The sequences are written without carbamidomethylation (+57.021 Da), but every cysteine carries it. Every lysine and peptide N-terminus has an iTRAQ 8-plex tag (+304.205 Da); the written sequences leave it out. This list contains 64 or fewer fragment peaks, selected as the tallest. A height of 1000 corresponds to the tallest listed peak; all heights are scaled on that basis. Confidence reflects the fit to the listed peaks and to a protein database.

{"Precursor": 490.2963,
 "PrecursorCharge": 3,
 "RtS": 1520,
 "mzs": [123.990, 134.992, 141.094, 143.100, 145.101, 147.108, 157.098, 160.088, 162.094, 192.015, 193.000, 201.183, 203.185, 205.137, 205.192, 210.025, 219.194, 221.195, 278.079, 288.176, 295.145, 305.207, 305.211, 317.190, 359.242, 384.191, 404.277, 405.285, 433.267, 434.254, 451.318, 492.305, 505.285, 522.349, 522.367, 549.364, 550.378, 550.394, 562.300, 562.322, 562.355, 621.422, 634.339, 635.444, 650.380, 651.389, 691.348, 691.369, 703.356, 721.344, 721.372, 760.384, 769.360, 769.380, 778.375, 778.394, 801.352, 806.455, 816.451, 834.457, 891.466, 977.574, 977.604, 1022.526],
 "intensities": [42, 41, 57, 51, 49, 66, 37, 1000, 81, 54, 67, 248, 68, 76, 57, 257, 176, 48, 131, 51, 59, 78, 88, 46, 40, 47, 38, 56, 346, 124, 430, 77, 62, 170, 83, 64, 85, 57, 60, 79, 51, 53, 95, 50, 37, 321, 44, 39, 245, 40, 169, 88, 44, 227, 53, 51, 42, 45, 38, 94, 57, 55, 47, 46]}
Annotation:
- 451.318: y(1)
- 703.356: b(4)-H2O
- 522.349: y(2)
- 721.372: b(4)
- 434.254: b(1)
- 634.339: b(3)
- 834.457: b(5)
- 305.211: intact tag
- 505.285: b(2)
- 635.444: y(3)
- 806.455: a(5)
- 816.451: b(5)-H2O
Suggested sequence: EAESLIAK - very high
Modifications: only the fixed ones
Formula: C51[13C]14H113N15[15N]2O20
Calculated mass: 1467.8758 Da
Matched intensity: 24%
Bond coverage: 7 of 7
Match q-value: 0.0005
Protein match: T-complex protein 1 subunit beta (Cct2, P80314)
Residues: 112-119
Species: Mus musculus

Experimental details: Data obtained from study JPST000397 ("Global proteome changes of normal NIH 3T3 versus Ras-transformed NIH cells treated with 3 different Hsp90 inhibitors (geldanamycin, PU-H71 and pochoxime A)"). organism=Mus musculus. Experimental condition: material: cultured fibroblast cells; time: 24 h treatment; medium: DMEM with 10% fetal bovine serum; mixed in run: normal NIH-3T3 and Ras-transformed NIH-3T3 cells treated with vehicle (DMSO), geldanamycin, PU-H71 or pochoxime A. The protease here was trypsin. Spectra from TripleTOF 5600.